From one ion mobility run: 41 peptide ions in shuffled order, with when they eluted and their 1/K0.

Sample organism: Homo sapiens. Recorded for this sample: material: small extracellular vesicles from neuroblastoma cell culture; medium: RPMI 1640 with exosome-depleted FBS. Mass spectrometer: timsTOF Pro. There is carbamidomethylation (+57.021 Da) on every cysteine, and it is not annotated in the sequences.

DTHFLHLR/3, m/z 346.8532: 18.1 min, 1/K0 0.696
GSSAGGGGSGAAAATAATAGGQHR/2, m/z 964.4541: 10.2 min, 1/K0 1.300
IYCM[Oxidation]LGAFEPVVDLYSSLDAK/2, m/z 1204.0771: 57.1 min, 1/K0 1.297
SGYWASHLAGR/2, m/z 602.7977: 19.1 min, 1/K0 0.939
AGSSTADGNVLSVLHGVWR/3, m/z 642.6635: 43.3 min, 1/K0 0.920
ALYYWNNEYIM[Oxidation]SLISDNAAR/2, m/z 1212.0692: 52.2 min, 1/K0 1.281
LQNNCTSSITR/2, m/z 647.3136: 11.2 min, 1/K0 0.952
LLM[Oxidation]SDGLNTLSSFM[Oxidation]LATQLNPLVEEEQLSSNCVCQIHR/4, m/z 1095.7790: 56.2 min, 1/K0 1.189
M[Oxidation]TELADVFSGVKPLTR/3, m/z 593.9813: 38.5 min, 1/K0 0.919
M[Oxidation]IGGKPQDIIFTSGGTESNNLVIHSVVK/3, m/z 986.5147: 36.7 min, 1/K0 1.221
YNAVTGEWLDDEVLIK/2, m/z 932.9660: 46.8 min, 1/K0 1.139
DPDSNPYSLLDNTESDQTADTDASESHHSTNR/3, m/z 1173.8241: 28.2 min, 1/K0 1.042
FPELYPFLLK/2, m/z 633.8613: 52.9 min, 1/K0 0.954
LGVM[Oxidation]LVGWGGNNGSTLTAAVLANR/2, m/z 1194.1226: 49.7 min, 1/K0 1.282
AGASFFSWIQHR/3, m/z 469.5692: 39.7 min, 1/K0 0.733
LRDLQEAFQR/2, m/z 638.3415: 21.5 min, 1/K0 0.938
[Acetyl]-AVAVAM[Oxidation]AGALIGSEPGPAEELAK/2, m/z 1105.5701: 53.0 min, 1/K0 1.347
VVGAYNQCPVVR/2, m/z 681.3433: 19.0 min, 1/K0 0.963
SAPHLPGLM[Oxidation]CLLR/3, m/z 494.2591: 36.9 min, 1/K0 0.788
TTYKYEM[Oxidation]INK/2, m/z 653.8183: 11.7 min, 1/K0 0.956
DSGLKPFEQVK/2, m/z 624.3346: 21.4 min, 1/K0 0.914
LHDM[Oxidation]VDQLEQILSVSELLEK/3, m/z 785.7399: 55.0 min, 1/K0 0.933
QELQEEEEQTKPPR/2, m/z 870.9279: 12.4 min, 1/K0 1.102
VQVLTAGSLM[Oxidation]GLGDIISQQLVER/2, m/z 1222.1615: 56.9 min, 1/K0 1.318
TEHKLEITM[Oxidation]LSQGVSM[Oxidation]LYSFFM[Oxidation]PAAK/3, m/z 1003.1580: 51.6 min, 1/K0 1.051
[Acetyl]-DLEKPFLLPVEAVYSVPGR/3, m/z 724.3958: 53.4 min, 1/K0 1.003
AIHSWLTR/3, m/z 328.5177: 18.5 min, 1/K0 0.690
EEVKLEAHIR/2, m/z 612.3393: 14.1 min, 1/K0 0.961
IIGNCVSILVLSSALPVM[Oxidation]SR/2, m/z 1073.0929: 53.3 min, 1/K0 1.232
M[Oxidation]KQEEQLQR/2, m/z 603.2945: 8.8 min, 1/K0 0.909
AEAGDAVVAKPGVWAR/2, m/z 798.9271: 22.6 min, 1/K0 1.097
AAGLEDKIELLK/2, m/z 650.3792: 30.7 min, 1/K0 1.016
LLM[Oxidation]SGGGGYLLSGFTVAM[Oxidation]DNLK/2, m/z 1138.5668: 48.4 min, 1/K0 1.257
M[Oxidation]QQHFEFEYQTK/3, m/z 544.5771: 20.6 min, 1/K0 0.849
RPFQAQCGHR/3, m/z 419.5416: 8.6 min, 1/K0 0.726
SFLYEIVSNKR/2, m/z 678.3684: 30.6 min, 1/K0 1.009
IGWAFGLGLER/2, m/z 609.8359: 47.0 min, 1/K0 0.926
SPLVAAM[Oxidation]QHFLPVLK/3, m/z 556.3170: 38.6 min, 1/K0 0.905
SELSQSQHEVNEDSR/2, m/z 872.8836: 10.8 min, 1/K0 1.088
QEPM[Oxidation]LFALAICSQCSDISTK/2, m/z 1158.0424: 45.0 min, 1/K0 1.270
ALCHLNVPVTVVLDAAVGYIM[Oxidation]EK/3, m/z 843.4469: 57.4 min, 1/K0 0.975